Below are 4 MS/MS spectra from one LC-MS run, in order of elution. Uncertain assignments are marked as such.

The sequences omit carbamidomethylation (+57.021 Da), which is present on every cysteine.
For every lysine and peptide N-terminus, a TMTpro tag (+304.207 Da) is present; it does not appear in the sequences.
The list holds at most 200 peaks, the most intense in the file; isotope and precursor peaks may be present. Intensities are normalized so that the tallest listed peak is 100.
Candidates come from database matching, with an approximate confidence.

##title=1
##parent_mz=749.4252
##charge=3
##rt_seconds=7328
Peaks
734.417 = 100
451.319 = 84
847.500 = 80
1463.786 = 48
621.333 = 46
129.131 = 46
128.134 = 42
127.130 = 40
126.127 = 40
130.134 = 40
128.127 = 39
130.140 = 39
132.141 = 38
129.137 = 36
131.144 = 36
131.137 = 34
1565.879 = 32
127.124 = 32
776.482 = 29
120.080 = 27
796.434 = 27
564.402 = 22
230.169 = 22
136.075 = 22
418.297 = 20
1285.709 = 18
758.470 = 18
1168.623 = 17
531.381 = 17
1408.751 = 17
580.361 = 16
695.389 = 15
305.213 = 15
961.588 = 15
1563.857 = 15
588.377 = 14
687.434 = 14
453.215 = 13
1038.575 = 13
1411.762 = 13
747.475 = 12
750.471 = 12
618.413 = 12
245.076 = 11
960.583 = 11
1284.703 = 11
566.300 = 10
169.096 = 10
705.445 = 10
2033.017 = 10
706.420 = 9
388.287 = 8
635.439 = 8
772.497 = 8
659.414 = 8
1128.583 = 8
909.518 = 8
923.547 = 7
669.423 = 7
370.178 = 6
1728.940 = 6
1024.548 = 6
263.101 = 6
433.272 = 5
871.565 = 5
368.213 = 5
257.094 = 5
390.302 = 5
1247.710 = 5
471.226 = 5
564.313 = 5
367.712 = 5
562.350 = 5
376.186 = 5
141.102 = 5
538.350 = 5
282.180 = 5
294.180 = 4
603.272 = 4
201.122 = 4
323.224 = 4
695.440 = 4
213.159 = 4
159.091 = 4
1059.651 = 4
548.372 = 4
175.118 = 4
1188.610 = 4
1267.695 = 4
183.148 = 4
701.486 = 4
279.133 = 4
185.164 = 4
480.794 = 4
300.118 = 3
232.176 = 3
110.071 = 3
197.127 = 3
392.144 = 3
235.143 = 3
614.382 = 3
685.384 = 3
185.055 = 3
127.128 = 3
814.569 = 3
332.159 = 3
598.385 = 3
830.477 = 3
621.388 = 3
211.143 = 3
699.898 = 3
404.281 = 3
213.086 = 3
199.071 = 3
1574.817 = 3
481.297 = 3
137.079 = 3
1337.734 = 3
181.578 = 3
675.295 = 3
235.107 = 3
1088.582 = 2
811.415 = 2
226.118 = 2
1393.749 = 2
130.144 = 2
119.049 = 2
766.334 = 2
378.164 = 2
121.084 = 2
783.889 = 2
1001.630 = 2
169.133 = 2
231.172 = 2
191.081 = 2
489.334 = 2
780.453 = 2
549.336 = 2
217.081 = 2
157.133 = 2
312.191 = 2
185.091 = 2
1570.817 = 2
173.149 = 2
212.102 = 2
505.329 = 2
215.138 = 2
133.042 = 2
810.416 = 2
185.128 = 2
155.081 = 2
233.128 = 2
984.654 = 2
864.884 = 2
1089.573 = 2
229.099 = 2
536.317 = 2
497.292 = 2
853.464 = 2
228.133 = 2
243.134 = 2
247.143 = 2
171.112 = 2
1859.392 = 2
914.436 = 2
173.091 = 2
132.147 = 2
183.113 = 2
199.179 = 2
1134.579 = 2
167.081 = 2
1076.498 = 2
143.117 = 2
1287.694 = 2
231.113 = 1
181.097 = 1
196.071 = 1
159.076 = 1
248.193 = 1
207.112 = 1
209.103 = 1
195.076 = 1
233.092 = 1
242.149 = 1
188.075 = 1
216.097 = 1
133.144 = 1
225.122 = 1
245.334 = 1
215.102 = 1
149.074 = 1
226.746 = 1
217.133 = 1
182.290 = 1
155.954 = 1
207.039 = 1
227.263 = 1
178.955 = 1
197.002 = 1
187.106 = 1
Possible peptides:
* GAMGIILVYDITDEK | 0.99
PTMs: only the fixed ones; Molecular formula: C89[13C]14H170N18[15N]4O30S; Monoisotopic mass: 2245.2525 Da; Cleavages seen: 13 of 14; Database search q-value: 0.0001
Peak annotations: tag reporter 126.127 | tag reporter 127.124 | tag reporter 127.128 | tag reporter 127.130 | tag reporter 128.127 | tag reporter 128.134 | tag reporter 129.131 | tag reporter 129.137 | tag reporter 130.134 | tag reporter 130.140 | tag reporter 130.144 | tag reporter 131.137 | tag reporter 131.144 | tag reporter 132.141 | tag reporter 132.147 | tag reporter 133.144 | Y immonium 136.075 | Y immonium 13C 137.079 | cleaved tag 305.213 | VYD internal 378.164 | b(2)+ 433.272 | y(1)+ 451.319 | a(3)+ 536.317 | y(2)-H2O+ 562.350 | b(3)+ 564.313 | y(2)+ 580.361 | b(4)+ 621.333 | y(3)+ 695.389 | a(5)+ 706.420 | b(5)+ 734.417 | y(4)+ 796.434 | b(6)+ 847.500 | y(5)+ 909.518 | b(7)+ 960.583 | y(6)+ 1024.548 | b(8)+ 1059.651 | b(10)+ 1337.734

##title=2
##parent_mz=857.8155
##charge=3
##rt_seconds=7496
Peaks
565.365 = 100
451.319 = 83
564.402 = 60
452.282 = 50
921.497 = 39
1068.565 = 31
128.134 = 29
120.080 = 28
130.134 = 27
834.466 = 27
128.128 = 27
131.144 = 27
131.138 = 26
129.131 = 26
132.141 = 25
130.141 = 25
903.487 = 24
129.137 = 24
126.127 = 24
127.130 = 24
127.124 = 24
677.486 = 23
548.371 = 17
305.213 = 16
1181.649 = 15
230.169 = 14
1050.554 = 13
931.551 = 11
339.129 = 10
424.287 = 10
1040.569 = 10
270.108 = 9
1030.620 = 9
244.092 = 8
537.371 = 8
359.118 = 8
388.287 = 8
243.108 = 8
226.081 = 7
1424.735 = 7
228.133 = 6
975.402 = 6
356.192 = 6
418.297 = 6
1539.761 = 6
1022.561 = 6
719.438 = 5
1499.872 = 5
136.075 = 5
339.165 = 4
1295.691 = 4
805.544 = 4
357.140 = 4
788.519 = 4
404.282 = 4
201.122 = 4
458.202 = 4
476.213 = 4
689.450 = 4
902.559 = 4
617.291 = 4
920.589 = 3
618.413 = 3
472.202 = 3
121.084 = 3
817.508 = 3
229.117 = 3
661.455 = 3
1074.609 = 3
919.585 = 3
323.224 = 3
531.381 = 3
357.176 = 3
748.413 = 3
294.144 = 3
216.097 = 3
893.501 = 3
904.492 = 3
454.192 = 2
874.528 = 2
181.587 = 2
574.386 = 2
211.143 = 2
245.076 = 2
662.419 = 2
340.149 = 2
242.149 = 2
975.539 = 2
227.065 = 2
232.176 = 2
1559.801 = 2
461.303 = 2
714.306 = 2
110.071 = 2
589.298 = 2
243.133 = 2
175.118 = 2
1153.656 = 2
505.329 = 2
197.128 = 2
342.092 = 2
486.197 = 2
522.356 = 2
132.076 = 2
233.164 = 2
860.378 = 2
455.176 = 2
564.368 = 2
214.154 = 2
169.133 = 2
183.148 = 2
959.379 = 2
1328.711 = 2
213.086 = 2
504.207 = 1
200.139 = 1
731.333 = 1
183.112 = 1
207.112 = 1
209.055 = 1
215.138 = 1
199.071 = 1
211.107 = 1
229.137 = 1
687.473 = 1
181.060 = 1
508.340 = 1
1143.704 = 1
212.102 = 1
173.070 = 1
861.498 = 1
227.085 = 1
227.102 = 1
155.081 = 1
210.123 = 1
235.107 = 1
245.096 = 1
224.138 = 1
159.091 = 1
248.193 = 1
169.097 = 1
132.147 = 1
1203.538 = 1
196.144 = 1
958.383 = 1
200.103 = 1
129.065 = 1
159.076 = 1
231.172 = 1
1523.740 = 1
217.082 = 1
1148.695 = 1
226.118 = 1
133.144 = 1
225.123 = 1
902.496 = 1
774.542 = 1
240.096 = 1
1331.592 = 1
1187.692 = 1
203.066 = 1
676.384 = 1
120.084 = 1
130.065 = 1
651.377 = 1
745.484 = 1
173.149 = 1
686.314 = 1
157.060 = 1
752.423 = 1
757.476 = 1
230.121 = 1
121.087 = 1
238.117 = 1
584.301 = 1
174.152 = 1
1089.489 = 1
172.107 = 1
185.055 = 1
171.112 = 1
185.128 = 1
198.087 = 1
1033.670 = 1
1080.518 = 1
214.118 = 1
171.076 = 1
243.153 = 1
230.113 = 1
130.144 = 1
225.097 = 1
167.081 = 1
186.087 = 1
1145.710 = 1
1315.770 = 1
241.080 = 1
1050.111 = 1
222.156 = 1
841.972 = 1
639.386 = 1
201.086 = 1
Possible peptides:
* FLPGDSFLNEDLNQLIK | 0.99
PTMs: only the fixed ones; Molecular formula: C106[13C]14H189N23[15N]4O34; Monoisotopic mass: 2570.4241 Da; Cleavages seen: 16 of 16; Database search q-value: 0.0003
Peak annotations: F immonium 120.080 | F immonium 13C 121.084 | tag reporter 126.127 | tag reporter 127.124 | tag reporter 127.130 | tag reporter 128.128 | tag reporter 128.134 | tag reporter 129.131 | tag reporter 129.137 | tag reporter 130.134 | tag reporter 130.141 | tag reporter 130.144 | tag reporter 131.138 | tag reporter 131.144 | tag reporter 132.141 | tag reporter 132.147 | tag reporter 133.144 | PG internal 155.081 | LP-CO internal 183.148 | DS-H2O internal 185.055 | LN-CO internal 200.139 | DL-CO internal 201.122 | DS internal 203.066 | SF-CO internal 207.112 | LP internal 211.143 | QL-CO internal 214.154 | NE-CO internal 216.097 | ED-CO internal 217.082 | NE-H2O internal 226.081 | ED-H2O internal 227.065 | NE-H2O internal 13C 227.085 | LN internal 228.133 | DL internal 229.117 | LN internal 13C 229.137 | DL internal 13C 230.121 | SF internal 235.107 | QL internal 242.149 | NQ internal 243.108 | QL internal 13C 243.153 | NE internal 244.092 | ED internal 245.076 | NE internal 13C 245.096 | PGD internal 270.108 | cleaved tag 305.213 | LNE-H2O internal 339.165 | LNQ internal 356.192 | PGDS internal 357.140 | LNE internal 357.176 | NED internal 359.118 | a(1)+ 424.287 | y(1)+ 451.319 | b(1)+ 452.282 | LNED internal 472.202 | PGDSF internal 504.207 | a(2)+ 537.371 | y(2)+ 564.402 | b(2)+ 565.365 | PGDSFL internal 617.291 | b(3)+ 662.419 | y(3)+ 677.486 | b(4)+ 719.438 | y(4)-NH3+ 788.519 | y(4)+ 805.544 | b(5)+ 834.466 | a(6)+ 893.501 | y(5)-NH3+ 902.559 | b(6)-H2O+ 903.487 | b(6)-H2O+ 13C 904.492 | y(5)+ 919.585 | y(5)+ 13C 920.589 | b(6)+ 921.497 | a(7)+ 1040.569 | b(7)-H2O+ 1050.554 | b(7)+ 1068.565 | a(8)+ 1153.656 | b(8)+ 1181.649 | b(9)+ 1295.691 | b(10)+ 1424.735 | b(11)+ 1539.761

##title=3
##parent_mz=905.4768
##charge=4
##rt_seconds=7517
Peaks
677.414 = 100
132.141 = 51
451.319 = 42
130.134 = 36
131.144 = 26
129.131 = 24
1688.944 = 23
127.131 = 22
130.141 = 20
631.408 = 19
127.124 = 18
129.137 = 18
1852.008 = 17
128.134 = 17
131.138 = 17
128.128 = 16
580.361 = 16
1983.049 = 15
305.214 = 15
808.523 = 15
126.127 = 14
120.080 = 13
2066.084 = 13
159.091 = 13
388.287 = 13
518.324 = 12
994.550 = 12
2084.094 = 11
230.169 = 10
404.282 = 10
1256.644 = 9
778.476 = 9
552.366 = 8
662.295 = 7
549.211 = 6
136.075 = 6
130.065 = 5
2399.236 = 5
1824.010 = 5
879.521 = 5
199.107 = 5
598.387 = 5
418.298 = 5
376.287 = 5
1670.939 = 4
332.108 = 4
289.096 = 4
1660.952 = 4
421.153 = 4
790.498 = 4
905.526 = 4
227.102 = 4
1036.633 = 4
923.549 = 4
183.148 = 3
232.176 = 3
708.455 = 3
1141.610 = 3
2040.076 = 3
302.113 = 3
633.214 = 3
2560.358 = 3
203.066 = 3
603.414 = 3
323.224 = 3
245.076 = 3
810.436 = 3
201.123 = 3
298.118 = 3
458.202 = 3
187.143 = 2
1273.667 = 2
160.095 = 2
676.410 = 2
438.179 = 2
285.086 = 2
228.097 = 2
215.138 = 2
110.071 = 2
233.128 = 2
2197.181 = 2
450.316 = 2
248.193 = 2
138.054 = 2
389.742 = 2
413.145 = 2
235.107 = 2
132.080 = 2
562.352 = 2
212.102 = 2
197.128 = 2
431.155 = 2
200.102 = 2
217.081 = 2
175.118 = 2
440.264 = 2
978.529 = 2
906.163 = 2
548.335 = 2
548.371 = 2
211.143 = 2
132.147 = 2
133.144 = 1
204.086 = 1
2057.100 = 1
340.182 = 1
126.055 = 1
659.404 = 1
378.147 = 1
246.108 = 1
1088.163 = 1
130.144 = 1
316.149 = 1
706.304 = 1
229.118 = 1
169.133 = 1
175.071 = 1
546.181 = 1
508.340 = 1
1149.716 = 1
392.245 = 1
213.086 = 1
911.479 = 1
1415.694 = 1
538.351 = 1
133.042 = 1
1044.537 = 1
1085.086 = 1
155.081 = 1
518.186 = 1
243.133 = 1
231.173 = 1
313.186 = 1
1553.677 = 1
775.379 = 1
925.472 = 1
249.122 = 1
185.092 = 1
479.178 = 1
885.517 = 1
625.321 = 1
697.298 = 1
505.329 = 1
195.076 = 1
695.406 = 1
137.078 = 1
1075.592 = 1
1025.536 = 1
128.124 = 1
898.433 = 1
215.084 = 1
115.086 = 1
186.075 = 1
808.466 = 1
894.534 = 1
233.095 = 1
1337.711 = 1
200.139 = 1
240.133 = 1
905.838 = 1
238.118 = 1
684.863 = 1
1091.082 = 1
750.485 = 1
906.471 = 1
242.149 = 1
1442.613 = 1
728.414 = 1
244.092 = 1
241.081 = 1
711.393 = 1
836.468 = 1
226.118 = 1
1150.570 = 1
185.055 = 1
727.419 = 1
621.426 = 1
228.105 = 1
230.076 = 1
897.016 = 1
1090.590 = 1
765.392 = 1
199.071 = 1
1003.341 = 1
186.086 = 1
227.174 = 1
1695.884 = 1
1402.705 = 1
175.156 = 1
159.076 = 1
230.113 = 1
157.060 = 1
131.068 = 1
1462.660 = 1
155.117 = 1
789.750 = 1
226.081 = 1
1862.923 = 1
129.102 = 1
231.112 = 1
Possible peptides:
* VNLFTDFDKYMTISDEWDIPEK | 0.99
PTMs: only the fixed ones; Molecular formula: C148[13C]21H255N29[15N]6O49S; Monoisotopic mass: 3617.8785 Da; Cleavages seen: 18 of 21; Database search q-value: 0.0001
Peak annotations: F immonium 120.080 | tag reporter 126.127 | tag reporter 127.124 | tag reporter 127.131 | tag reporter 128.124 | tag reporter 128.128 | tag reporter 128.134 | tag reporter 129.131 | tag reporter 129.137 | tag reporter 130.134 | tag reporter 130.141 | tag reporter 130.144 | tag reporter 131.138 | tag reporter 131.144 | tag reporter 132.141 | tag reporter 132.147 | tag reporter 133.144 | Y immonium 136.075 | Y immonium 13C 137.078 | W immonium 159.091 | W immonium 13C 160.095 | SD-CO internal 175.071 | IP-CO internal 183.148 | SD-H2O internal 185.055 | TI-CO internal 187.143 | TI-H2O internal 197.128 | TD-H2O internal 199.071 | PE-CO internal 199.107 | IS internal 201.123 | SD internal 203.066 | IP internal 211.143 | MT-H2O internal 215.084 | TI internal 215.138 | TD internal 217.081 | PE internal 227.102 | PE internal 13C 228.105 | DI internal 229.118 | FT-H2O internal 231.112 | MT internal 233.095 | DE internal 245.076 | FT internal 249.122 | WD internal 302.113 | cleaved tag 305.214 | ISD internal 316.149 | SDE internal 332.108 | a(1)+ 376.287 | b(1)+ 404.282 | DEW-H2O internal 413.145 | DEW internal 431.155 | y(1)+ 451.319 | TDFD internal 479.178 | SDEW internal 518.186 | b(2)+ 518.324 | DEWD internal 546.181 | DK internal 548.335 | y(2)-H2O+ 562.352 | y(2)+ 580.361 | a(3)+ 603.414 | b(3)+ 631.408 | y(3)-H2O+ 659.404 | y(3)+ 677.414 | FDK internal 695.406 | DKY internal 711.393 | a(4)+ 750.485 | b(4)+ 778.476 | y(4)+ 790.498 | b(9)-NH3++ 836.468 | b(5)+ 879.521 | b(6)+ 994.550 | b(13)-NH3++ 1090.590 | b(13)-NH3++ 13C 1091.082 | b(7)+ 1141.610 | b(8)+ 1256.644 | a(9)+ 1660.952 | b(9)-H2O+ 1670.939 | b(9)+ 1688.944 | a(10)+ 1824.010 | b(10)+ 1852.008 | b(11)+ 1983.049 | b(12)-H2O+ 2066.084 | b(12)+ 2084.094 | b(13)+ 2197.181 | b(15)+ 2399.236

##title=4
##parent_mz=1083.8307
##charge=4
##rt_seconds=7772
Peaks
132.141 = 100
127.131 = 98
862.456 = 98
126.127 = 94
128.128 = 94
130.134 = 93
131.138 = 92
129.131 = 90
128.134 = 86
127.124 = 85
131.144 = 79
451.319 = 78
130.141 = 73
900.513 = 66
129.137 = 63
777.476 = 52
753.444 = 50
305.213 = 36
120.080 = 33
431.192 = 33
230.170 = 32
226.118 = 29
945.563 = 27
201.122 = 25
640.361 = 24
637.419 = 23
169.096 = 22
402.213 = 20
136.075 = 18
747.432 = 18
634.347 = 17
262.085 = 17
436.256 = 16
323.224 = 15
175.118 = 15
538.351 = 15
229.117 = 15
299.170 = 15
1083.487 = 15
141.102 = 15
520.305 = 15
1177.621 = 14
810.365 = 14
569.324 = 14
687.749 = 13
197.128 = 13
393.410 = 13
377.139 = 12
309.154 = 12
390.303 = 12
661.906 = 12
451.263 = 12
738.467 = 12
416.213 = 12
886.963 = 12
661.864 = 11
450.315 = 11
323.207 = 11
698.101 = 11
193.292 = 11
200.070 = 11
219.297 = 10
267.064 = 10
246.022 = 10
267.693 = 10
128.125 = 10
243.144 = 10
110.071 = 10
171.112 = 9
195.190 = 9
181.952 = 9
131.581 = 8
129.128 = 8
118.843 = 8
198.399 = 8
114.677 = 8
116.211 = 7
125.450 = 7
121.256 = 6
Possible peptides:
* SQNLDPFADLSDLSSSLQGLPAGLPAGGFVGAPAPTQK | 0.60
Peak annotations: F immonium 120.080 | tag reporter 126.127 | tag reporter 127.124 | tag reporter 127.131 | tag reporter 128.125 | tag reporter 128.128 | tag reporter 128.134 | tag reporter 129.128 | tag reporter 129.131 | tag reporter 129.137 | tag reporter 130.134 | tag reporter 130.141 | tag reporter 131.138 | tag reporter 131.144 | tag reporter 132.141 | PAG internal 226.118 | LQG internal 299.170 | cleaved tag 305.213 | SSLQ internal 416.213 | DPFA internal 431.192 | PAGLP internal 436.256 | y(1)+ 451.319 | b(2)+ 520.305 | b(3)+ 634.347 | b(4)+ 747.432 | y(4)+ 777.476 | b(5)+ 862.456 | y(6)+ 945.563 | b(8)+ 1177.621

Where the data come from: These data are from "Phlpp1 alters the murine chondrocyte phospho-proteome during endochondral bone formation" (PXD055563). The sample derives from Mus musculus. Conditions of this sample: material: chondrocytes; extract: total protein (unenriched); fraction: 11. The digestion used trypsin. The mass spectrometer used for acquisition was Orbitrap Fusion Lumos.